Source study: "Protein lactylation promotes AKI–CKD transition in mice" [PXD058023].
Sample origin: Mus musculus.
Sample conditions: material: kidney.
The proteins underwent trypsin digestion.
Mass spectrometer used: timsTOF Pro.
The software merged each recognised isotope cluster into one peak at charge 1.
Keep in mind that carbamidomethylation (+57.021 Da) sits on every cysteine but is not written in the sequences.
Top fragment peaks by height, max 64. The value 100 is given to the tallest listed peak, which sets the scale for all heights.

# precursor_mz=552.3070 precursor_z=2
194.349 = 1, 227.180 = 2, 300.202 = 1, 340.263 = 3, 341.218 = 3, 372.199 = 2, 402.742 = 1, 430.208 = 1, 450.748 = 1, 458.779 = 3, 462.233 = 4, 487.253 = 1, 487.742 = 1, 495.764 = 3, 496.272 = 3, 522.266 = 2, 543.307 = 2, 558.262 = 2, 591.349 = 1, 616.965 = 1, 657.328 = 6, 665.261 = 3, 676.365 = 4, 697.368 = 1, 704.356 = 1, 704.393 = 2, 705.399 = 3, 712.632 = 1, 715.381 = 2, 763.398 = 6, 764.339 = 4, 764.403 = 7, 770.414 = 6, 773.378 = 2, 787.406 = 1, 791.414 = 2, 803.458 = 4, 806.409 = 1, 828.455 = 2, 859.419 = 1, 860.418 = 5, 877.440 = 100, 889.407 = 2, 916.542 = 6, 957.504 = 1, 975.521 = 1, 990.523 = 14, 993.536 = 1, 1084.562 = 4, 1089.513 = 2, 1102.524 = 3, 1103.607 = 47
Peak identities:
462.23 → y3 +WEK
676.37 → y4 +K[+86.0368]
763.40 → y5 +S
877.44 → y6 +N
990.52 → y7 +I
495.76 → y7^2
341.22 → b3 +IIN
828.46 → b6 +SK[+86.0368]W
957.50 → b7 +E
860.42 → y6-17
487.25 → y7-17^2
543.31 → precursor-18^2
1103.61 → precursor
Rank 1: IINSK[+86.0368]WEK 0.90
Modifications: hydroxyisobutyrylation on K5; Molecular formula: C51H82N12O15; Calculated monoisotopic mass: 1102.6023 Da; Precursor mass error: -2.5 ppm; Intensity explained: 67%; Cleavages seen: 7 of 7; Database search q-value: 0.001; From protein: Alpha-actinin-4 (Actn4, P57780); Position in protein: 619-626; Species: Mus musculus; Measured neutral mass: 1102.599 Da; Cleavage: one end was not made by the enzyme; Order not shown by the fragments: none